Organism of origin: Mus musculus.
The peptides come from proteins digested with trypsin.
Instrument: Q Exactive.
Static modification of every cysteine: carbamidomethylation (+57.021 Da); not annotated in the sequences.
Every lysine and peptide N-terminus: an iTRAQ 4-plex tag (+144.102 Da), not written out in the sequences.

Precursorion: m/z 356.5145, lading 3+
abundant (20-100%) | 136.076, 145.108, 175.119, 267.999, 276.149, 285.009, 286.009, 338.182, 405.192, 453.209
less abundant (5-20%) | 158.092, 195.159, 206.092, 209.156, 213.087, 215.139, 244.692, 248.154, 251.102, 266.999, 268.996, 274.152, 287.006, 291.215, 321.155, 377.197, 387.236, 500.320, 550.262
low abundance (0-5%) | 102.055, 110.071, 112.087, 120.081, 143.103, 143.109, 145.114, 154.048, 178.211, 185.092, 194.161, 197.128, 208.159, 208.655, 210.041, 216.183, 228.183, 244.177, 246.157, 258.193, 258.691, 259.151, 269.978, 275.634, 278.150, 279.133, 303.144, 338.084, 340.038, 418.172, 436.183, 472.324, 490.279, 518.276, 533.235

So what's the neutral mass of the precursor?
The expression (m/z − 1.00728) × 3 evaluates to 1066.522 Da.

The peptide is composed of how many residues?
Residue count: 7.

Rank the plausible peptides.
MELPDYR
How sure: almost certain

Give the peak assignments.
338.182 = y2 | 175.119 = y1 | 405.192 = b2 | 145.108 = intact tag | 136.076 = imm Y | 453.209 = y3 | 276.149 = b1 | 377.197 = a2 | 321.155 = y2-NH3 | 248.154 = a1 | 158.092 = y1-NH3 | 550.262 = y4 | 213.087 = internal PD | 102.055 = imm E | 275.634 = y4²⁺ | 518.276 = b3 | 112.087 = imm R-NH3 | 185.092 = internal PD-CO | 490.279 = a3 | 436.183 = y3-NH3 | 533.235 = y4-NH3

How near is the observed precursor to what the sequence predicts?
A theoretical m/z of 356.5152 puts the error at -2.1 ppm.

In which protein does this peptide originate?
NADH dehydrogenase [ubiquinone] 1 beta subcomplex subunit 3 (Ndufb3, Q9CQZ6), residues 20 to 26.